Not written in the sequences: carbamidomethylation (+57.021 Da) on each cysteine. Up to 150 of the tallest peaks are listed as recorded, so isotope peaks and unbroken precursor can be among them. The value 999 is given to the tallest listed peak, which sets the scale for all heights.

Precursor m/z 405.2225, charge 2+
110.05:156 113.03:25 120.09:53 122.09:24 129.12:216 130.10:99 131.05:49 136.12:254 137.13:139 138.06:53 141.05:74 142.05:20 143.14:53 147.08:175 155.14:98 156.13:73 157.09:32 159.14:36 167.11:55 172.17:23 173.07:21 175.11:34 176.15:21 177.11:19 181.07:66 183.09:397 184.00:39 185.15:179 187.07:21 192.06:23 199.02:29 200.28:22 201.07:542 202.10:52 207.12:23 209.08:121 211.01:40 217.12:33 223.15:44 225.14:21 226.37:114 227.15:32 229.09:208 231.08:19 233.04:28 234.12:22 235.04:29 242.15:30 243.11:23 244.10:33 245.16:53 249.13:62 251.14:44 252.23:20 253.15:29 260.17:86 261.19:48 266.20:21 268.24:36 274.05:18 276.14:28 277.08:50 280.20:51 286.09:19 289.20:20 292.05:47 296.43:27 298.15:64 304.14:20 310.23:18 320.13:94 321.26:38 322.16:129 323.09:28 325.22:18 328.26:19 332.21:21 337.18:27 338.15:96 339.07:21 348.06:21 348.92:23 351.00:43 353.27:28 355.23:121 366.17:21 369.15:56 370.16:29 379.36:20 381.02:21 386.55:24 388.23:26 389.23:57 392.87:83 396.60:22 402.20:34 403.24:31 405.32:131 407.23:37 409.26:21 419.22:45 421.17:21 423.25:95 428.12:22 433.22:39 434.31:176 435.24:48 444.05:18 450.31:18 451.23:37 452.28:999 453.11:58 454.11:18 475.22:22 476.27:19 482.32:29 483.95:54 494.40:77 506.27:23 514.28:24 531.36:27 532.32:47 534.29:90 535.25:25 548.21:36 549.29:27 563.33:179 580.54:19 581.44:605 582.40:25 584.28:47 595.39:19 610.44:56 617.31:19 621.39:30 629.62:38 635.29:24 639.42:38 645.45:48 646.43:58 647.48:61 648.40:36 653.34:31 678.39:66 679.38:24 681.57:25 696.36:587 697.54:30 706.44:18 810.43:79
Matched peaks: 185.15 = y1, 298.15 = y2, 355.23 = y3, 452.28 = y4, 581.44 = y5, 696.36 = y6, 229.09 = b2, 338.15 = y3-NH3, 434.31 = y4-H2O, 563.33 = y5-H2O, 678.39 = y6-H2O, 201.07 = a2, 453.11 = y4+i, 582.40 = y5+i, 697.54 = y6+i
Assignment: IDEPGLR(+10) - 98%
Formula: C28[13C]6H58N6[15N]4O12
Calculated mass: 808.4318 Da
Intensity explained: 38%
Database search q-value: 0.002
Source protein: Xaa-Pro dipeptidase (PEPD, P12955)
Residues: 389-395
Residues the ladder does not order: none

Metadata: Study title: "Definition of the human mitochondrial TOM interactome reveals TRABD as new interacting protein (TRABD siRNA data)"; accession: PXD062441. Material from Homo sapiens was analysed. Recorded for this sample: strain: HEK293 Flp-In T-REx; material: whole cell lysate; medium: SILAC DMEM high glucose with 10% dialyzed FBS; time: 72 h after siRNA transfection; silac mix: TRABD siRNA versus non-targeting siRNA. The digesting enzyme was trypsin. Precursors were fragmented using HCD; instrument: Orbitrap Ascend. Expect fragment mass errors of up to 0.5 m/z.